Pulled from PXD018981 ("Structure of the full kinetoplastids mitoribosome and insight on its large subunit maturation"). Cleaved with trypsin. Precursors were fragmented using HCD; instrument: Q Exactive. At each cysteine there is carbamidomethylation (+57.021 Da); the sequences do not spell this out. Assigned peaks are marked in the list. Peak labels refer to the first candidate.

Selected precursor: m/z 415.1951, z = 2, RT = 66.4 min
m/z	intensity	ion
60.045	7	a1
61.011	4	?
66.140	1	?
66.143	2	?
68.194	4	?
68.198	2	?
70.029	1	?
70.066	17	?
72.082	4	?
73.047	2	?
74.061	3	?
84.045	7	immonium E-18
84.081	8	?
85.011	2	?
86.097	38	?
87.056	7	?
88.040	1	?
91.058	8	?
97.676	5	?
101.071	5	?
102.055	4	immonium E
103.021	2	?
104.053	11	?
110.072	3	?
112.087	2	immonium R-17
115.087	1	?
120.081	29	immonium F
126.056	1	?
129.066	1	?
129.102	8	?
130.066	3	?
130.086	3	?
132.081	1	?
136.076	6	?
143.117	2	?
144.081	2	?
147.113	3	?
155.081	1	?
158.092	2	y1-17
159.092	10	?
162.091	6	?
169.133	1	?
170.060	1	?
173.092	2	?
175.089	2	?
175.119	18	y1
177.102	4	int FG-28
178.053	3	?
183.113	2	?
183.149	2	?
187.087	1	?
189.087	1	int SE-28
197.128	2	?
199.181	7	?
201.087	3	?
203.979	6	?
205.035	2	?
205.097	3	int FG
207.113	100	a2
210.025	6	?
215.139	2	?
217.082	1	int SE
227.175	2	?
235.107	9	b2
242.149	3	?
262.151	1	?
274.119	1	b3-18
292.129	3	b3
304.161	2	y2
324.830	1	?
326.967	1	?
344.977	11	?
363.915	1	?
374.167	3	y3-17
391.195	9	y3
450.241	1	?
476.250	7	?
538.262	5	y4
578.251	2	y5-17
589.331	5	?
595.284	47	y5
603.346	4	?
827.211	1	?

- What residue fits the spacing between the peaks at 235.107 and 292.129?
  Gap 57.022: glycine (G), residue mass 57.021.

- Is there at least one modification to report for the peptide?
  No, none.

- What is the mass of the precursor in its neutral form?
  The value is 828.376 Da, the product of (m/z − 1.00728) and 2.

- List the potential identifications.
  SFGFSER
P(correct): 0.99

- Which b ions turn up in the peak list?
  b2 and b3.

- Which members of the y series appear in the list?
  y1, y2, y3, y4 and y5.

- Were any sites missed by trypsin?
  No missed cleavages.